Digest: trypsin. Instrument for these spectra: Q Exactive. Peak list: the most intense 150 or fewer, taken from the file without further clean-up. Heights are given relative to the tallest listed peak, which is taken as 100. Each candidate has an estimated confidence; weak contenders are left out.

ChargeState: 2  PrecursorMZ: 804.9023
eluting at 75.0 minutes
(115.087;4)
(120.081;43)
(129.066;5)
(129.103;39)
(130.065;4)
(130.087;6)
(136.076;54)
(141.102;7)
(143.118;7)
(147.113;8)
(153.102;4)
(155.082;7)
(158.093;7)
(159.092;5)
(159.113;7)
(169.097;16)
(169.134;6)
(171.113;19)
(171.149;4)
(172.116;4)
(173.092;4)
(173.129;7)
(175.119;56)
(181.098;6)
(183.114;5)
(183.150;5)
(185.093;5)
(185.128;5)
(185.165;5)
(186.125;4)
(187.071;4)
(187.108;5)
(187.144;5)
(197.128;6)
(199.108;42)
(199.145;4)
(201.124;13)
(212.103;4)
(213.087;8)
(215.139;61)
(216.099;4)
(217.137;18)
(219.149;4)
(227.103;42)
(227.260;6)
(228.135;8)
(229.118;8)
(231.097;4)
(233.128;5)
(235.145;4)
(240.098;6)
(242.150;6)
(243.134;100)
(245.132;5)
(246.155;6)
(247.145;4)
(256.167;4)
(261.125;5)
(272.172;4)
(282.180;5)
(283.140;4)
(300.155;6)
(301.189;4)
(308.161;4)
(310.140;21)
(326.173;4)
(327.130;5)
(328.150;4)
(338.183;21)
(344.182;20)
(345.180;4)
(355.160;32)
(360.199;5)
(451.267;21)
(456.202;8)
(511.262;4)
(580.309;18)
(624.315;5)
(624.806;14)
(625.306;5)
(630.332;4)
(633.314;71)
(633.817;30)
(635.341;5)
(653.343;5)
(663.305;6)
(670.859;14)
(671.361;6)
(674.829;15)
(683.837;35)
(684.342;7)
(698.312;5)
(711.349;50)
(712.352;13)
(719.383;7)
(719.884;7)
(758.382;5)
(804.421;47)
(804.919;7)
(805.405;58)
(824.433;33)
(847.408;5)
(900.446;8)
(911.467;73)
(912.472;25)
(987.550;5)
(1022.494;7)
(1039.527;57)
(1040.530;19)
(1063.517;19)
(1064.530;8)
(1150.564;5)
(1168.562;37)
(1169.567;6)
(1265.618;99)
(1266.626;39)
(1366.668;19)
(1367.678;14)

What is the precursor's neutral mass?
First m/z − 1.00728, then × 2: 1607.790 Da.

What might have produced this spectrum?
{"LETPEQSIMEIYR": "99%"}

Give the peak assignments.
175.12 y1 | 338.18 y2 | 451.27 y3 | 580.31 y4 | 711.35 y5 | 824.43 y6 | 911.47 y7 | 1039.53 y8 | 1168.56 y9 | 1265.62 y10 | 633.31 y10^2 | 1366.67 y11 | 683.84 y11^2 | 243.13 b2 | 344.18 b3 | 158.09 y1-NH3 | 1022.49 y8-NH3 | 511.26 y8-H2O^2 | 1150.56 y9-H2O | 624.81 y10-NH3^2 | 674.83 y11-H2O^2 | 326.17 b3-H2O | 215.14 a2 | 171.11 internal-TP-CO | 173.13 internal-SI-CO | 181.10 internal-TP-H2O | 183.11 internal-SI-H2O | 199.11 internal-TP | 201.12 internal-SI | 213.09 internal-ET-H2O | 216.10 internal-QS | 217.14 internal-IM-CO | 227.10 internal-PE | 231.10 internal-ET | 245.13 internal-IM | 310.14 internal-ETP-H2O | 328.15 internal-ETP | 355.16 internal-PEQ | 136.08 imm(Y) | 172.12 internal-TP-CO isotope | 625.31 y10-NH3^2 isotope | 633.82 y10^2 isotope | 684.34 y11^2 isotope | 712.35 y5 isotope | 912.47 y7 isotope | 1040.53 y8 isotope | 1169.57 y9 isotope | 1266.63 y10 isotope | 1367.68 y11 isotope

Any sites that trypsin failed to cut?
None were missed.